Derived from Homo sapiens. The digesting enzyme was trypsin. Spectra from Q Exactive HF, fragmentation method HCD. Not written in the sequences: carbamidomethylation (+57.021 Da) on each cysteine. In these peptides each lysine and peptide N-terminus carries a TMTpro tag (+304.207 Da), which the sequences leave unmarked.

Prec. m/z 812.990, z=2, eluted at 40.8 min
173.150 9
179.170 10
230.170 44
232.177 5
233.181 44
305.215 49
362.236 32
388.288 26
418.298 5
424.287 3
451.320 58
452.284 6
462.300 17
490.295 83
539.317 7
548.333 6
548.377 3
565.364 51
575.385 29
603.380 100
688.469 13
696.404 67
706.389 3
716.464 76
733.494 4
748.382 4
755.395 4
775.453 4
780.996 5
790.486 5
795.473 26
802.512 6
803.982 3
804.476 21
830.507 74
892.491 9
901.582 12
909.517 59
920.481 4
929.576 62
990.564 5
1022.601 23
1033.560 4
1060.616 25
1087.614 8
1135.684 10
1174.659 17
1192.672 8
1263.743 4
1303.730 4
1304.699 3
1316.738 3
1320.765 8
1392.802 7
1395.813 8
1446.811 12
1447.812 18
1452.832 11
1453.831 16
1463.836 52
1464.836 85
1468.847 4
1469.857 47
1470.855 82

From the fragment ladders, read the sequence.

From precursor m/z 812.990 and charge 2+, the neutral mass comes to 1623.965 Da.

Start at 19.018 (water plus a proton) and follow the y series from the C-terminus:
y1 451.320: +432.302 = K(+304.21)
y2 565.364: +114.044 = N
y3 696.404: +131.040 = M
y4 795.473: +99.069 = V
y5 909.517: +114.044 = N
y6 1022.601: +113.084 = L/I
y7 1135.684: +113.083 = L/I
y8 1263.743: +128.059 = Q
MH+ - last y ion: 361.23 = G with the terminal +304.21

b-ion series, N-terminus onward, starting at 1.007 (a proton):
b1 362.236: +361.229 = G with the terminal +304.21
b2 490.295: +128.059 = Q
b3 603.380: +113.085 = L/I
b4 716.464: +113.084 = L/I
b5 830.507: +114.043 = N
b6 929.576: +99.069 = V
b7 1060.616: +131.040 = M
b8 1174.659: +114.043 = N
Final b -> MH+ less water: 432.30 = K(+304.21)

Result: GQLINVMNK, 1623.963 Da (calculated). The masses do not tell L from I, so that choice is not read from the ladders.

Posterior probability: 99%
Explained peaks: cleaved tag 305.215; b1+ 362.236; y1+ 451.320; a2+ 462.300; b2+ 490.295; y2-NH3+ 548.333; y2+ 565.364; a3+ 575.385; b3+ 603.380; a4+ 688.469; y3+ 696.404; b4+ 716.464; y4+ 795.473; a5+ 802.512; prec-H2O++ 803.982; prec-NH3++ 804.476; b5+ 830.507; y5-NH3+ 892.491; a6+ 901.582; y5+ 909.517; b6+ 929.576; y6+ 1022.601; b7+ 1060.616; y7+ 1135.684; b8+ 1174.659; y8+ 1263.743